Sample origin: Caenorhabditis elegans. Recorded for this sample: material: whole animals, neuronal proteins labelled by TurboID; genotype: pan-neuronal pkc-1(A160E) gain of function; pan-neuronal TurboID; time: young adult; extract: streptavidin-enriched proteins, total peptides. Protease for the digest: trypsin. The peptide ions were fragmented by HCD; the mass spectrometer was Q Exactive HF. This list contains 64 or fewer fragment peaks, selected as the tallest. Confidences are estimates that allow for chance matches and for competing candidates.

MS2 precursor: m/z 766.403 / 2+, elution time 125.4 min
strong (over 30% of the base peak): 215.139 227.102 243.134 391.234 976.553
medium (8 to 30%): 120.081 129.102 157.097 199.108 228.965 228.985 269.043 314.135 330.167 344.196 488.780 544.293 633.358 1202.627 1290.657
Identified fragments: 120.081 immonium F | 129.102 y1-H2O | 199.108 internal-PE-CO | 215.139 a2 | 227.102 internal-PE | 243.134 b2 | 314.135 internal-ESP | 330.167 b3 | 344.196 internal-PFV | 391.234 y3 | 488.780 y8++ | 544.293 y9-H2O++ | 633.358 y5 | 976.553 y8 | 1202.627 y10
Proposed peptide: LESPEPFVLEPFK
Confidence: probable
Alternative assignments: none in contention
Modified residues: none
Chemical formula: C74H110N14O21
Monoisotopic mass: 1530.7970 Da
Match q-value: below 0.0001
Protein's organism: Caenorhabditis elegans